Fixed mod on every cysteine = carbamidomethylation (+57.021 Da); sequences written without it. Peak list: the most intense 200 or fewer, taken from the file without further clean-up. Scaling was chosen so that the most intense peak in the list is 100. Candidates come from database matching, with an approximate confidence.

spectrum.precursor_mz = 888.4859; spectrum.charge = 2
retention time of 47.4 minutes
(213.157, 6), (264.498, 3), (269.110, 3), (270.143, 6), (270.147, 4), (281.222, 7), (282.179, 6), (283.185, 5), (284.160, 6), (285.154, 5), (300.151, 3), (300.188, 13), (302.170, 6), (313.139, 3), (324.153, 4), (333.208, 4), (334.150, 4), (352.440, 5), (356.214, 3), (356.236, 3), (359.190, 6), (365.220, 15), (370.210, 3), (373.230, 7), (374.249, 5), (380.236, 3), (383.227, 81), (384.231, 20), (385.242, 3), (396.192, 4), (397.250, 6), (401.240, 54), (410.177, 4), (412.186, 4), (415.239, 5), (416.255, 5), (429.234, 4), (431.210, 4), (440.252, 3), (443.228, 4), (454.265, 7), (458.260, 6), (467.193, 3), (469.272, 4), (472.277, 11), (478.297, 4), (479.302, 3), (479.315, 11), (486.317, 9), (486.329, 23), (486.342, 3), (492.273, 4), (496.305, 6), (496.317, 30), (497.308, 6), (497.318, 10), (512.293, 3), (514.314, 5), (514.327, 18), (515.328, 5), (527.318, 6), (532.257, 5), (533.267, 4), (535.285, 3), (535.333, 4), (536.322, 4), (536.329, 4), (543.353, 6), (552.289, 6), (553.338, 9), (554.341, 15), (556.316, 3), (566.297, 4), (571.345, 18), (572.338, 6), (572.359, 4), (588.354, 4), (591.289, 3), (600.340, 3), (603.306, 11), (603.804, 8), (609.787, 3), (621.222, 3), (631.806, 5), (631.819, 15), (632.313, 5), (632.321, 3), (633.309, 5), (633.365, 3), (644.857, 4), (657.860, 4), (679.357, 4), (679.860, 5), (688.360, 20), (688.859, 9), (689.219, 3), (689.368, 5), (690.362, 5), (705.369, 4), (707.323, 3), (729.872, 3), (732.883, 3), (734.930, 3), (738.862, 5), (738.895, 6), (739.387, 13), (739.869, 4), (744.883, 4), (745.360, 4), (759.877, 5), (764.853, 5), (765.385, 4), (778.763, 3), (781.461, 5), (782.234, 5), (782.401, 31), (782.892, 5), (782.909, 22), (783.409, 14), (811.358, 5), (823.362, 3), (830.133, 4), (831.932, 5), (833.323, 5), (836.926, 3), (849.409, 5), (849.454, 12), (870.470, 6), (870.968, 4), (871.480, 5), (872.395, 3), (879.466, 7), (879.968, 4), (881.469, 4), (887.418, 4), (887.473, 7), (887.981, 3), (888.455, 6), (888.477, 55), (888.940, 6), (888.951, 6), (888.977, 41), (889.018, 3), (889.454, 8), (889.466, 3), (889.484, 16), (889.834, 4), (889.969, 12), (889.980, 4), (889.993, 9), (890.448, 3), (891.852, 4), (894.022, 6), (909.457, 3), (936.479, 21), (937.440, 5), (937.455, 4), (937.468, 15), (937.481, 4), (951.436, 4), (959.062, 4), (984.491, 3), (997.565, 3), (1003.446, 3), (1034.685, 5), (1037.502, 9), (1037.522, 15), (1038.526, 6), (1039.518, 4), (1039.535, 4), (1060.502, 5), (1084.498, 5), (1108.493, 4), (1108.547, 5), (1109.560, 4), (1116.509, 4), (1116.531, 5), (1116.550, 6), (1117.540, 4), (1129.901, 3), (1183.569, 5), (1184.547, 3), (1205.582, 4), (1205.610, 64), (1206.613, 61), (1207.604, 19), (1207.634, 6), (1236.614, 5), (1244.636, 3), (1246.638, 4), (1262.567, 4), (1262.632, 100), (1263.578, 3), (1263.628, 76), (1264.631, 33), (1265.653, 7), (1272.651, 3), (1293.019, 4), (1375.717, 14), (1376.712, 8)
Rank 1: IVSTIGPATSSEEMLLK
Assignment confidence: secure
Mods: none; Formula: C77H134N18O27S; Theoretical neutral mass: 1774.9387 Da; Precursor mass error: +10.5 ppm; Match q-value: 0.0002; Source protein: Pyruvate kinase (NEF87_004534, A0ABY6HXJ5); Location: 15-31; Protein's organism: Candidatus Lokiarchaeum; Precursor neutral mass: 1774.957 Da; Order not fixed by the main ion series: S11-E12, M14-K17
Ions assigned: 213.157 b2, 270.147 int PAT, 282.179 b3-H2O, 284.160 int STI-H2O, 300.188 b3, 302.170 int STI, 359.190 int STIG, 383.227 b4-H2O, 384.231 b4-H2O 13C, 401.240 b4, 486.329 a5, 496.317 b5-H2O, 497.318 b5-H2O 13C, 514.327 b5, 515.328 b5 13C, 543.353 a6, 553.338 b6-H2O, 571.345 b6, 603.306 y11^2+, 603.804 y11^2+ 13C, 631.819 y12^2+, 632.321 y12^2+ 13C, 633.365 y5, 679.357 y13-H2O^2+, 679.860 y13-NH3^2+, 688.360 y13^2+, 688.859 y13^2+ 13C, 729.872 y14-H2O^2+, 738.895 y14^2+, 782.401 y15^2+, 782.909 y15^2+ 13C, 783.409 y15^2+ 13C2, 831.932 y16^2+, 849.454 y7, 879.466 precursor-H2O^2+, 879.968 precursor-H2O^2+ 13C, 888.477 precursor^2+, 888.977 precursor^2+ 13C, 936.479 y8, 1037.522 y9, 1038.526 y9 13C, 1039.535 y9 13C2, 1108.547 y10, 1205.610 y11, 1206.613 y11 13C, 1244.636 y12-H2O, 1262.632 y12, 1263.628 y12 13C, 1264.631 y12 13C2, 1272.651 b13, 1375.717 y13, 1376.712 y13 13C

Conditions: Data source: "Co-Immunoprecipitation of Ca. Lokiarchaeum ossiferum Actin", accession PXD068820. Biological source: Candidatus Lokiarchaeum ossiferum. Experimental condition: material: formaldehyde-crosslinked cell lysate; treatment: IgG beads (control); extract: immunoprecipitation, on-bead digest. Digestion of the proteins employed trypsin. The experiment used timsTOF HT as its mass spectrometer.